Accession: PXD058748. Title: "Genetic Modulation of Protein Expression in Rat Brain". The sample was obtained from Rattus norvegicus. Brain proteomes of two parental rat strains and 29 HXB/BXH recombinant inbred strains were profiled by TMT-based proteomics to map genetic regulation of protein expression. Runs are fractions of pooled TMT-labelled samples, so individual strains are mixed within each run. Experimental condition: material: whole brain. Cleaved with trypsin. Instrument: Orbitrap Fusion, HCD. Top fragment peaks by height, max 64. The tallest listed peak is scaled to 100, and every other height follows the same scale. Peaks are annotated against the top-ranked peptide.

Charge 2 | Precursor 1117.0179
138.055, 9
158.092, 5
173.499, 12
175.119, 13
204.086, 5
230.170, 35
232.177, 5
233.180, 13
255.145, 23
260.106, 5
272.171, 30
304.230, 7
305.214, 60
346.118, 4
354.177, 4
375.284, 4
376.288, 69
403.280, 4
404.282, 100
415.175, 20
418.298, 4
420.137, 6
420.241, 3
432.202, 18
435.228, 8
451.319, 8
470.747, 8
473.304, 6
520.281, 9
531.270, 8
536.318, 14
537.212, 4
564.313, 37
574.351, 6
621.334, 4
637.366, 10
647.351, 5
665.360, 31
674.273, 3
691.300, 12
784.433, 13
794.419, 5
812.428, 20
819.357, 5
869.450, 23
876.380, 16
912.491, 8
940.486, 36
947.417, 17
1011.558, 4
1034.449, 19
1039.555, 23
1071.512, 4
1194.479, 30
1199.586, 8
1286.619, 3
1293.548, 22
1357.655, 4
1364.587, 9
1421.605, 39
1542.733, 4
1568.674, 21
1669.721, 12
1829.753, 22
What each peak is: y1 +R 175.119, y2 +P 272.171, y3 +C[+57.0215] 432.202, y4 +V 531.270, y5 +C[+57.0215] 691.300, y6 +Q 819.357, y7 +G 876.380, y8 +A 947.417, y9 +S 1034.449, y10 +C[+57.0215] 1194.479, y11 +V 1293.548, y12 +A 1364.587, y13 +G 1421.605, y14 +F 1568.674, y15 +T 1669.721, y16 +C[+57.0215] 1829.753, b1 +[+304.2071]-V 404.282, b2 +C[+57.0215] 564.313, b3 +T 665.360, b4 +F 812.428, b5 +G 869.450, b6 +A 940.486, b7 +V 1039.555, b8 +C[+57.0215] 1199.586, b9 +S 1286.619, b10 +A 1357.655, b12 +GQ 1542.733, y1-17 158.092, y2-17 255.145, y3-17 415.175, y5-17 674.273, b3-18 647.351, b4-18 794.419, a1 376.288, a2 536.318, a3 637.366, a4 784.433, a6 912.491, a7 1011.558, VC[+57.0215] internal 260.106, GQC[+57.0215] internal 346.118, C[+57.0215]VC[+57.0215] internal 420.137, tag ion 305.214
Candidate peptides:
  [+304.2071]-VC[+57.0215]TFGAVC[+57.0215]SAGQC[+57.0215]VC[+57.0215]PR [secure]
Monoisotopic mass: 2232.0233 Da; Mass error: -0.9 ppm; Explained intensity: 84%; Cleavages seen: 16 of 16; Taxon: Rattus norvegicus; Order not fixed by the main ion series: none